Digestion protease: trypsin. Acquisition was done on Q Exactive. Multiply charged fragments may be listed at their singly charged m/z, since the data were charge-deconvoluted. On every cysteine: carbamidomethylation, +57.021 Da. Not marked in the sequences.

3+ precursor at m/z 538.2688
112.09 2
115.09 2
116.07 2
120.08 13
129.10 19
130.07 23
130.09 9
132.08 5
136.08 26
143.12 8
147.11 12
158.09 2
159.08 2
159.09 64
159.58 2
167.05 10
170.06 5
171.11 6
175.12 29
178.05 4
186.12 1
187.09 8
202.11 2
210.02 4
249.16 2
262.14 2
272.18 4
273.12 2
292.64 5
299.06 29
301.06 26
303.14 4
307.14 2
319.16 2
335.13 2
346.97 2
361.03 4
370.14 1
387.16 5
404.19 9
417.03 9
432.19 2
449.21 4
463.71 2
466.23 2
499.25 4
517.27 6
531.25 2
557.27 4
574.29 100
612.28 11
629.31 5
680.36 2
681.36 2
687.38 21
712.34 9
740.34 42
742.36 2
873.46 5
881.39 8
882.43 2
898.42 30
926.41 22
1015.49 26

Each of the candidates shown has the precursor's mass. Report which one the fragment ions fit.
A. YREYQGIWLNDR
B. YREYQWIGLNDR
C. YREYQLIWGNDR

B

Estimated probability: 99%
Peaks accounted for: 112.09 (imm. R-NH3); 136.08 (imm. Y); 143.12 (int. IG-CO); 158.09 (y1-NH3); 159.09 (imm. W); 171.11 (int. IG); 175.12 (y1); 273.12 (y2-NH3); 303.14 (b2-NH3); 387.16 (y3-NH3); 404.19 (y3); 432.19 (b3-NH3); 449.21 (b3); 463.71 (b6++); 517.27 (y4); 557.27 (y5-NH3); 574.29 (y5); 612.28 (b4); 687.38 (y6); 712.34 (a5); 740.34 (b5); 873.46 (y7); 898.42 (a6); 926.41 (b6)